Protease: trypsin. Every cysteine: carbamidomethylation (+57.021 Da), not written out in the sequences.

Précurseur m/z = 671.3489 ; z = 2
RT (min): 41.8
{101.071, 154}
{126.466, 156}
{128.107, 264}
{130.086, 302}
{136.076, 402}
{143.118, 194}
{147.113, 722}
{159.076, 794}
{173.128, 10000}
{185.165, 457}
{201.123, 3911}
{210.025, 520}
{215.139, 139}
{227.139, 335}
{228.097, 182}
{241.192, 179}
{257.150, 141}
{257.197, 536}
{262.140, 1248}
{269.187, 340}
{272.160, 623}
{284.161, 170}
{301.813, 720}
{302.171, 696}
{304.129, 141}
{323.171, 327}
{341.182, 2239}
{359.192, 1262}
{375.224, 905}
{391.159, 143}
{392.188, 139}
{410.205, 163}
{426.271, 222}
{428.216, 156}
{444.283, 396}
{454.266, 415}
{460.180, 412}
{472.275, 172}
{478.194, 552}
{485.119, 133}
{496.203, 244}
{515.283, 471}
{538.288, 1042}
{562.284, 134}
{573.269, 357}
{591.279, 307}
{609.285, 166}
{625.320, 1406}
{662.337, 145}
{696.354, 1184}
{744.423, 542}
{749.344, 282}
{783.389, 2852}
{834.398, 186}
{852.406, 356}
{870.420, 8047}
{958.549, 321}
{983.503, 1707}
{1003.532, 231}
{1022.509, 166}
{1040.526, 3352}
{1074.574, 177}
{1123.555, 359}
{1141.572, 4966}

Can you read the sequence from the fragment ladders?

The precursor has m/z 671.3489 and charge 2+, which gives a neutral mass of 1340.683 Da.

The y ions, taken from the C-terminus, build up from water plus a proton (19.018):
y1 147.113: +128.095 = K
y2 262.140: +115.027 = D
y3 375.224: +113.084 = L/I
y4 538.288: +163.064 = Y
y5 625.320: +87.032 = S
y6 696.354: +71.034 = A
y7 783.389: +87.035 = S
y8 870.420: +87.031 = S
y9 983.503: +113.083 = L/I
y10 1040.526: +57.023 = G
y11 1141.572: +101.046 = T
The last y ion falls 200.12 short of MH+, which corresponds to a gap that could be L/I + S, or T + V

b series, N-terminal end first, starting from the mass of a proton (1.007):
b2 201.123: +200.116 = a gap that could be L/I + S, or T + V
b3 302.171: +101.048 = T
b4 359.192: +57.021 = G
b5 472.275: +113.083 = L/I

These steps get as far as <gap 200.116>TGLSSASYLDK, leaving the gaps open. Read L as L or I.

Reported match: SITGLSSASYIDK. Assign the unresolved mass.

Gap 200.116 -> SI (200.116)
Whole peptide: calculated 1340.682 Da, measured 1340.683.

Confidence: 0.99
Ions assigned: 130.086 [y1-17], 136.076 [Y immonium], 147.113 [y1], 159.076 [internal TG], 173.128 [a2], 201.123 [b2], 215.139 [internal IT], 262.140 [y2], 272.160 [internal ITG], 284.161 [b3-18], 302.171 [b3], 341.182 [b4-18], 359.192 [b4], 375.224 [y3], 444.283 [a5], 454.266 [b5-18], 472.275 [b5], 538.288 [y4], 562.284 [y11-18(2+)], 625.320 [y5], 662.337 [precursor-18(2+)], 696.354 [y6], 783.389 [y7], 852.406 [y8-18], 870.420 [y8], 983.503 [y9], 1022.509 [y10-18], 1040.526 [y10], 1123.555 [y11-18], 1141.572 [y11]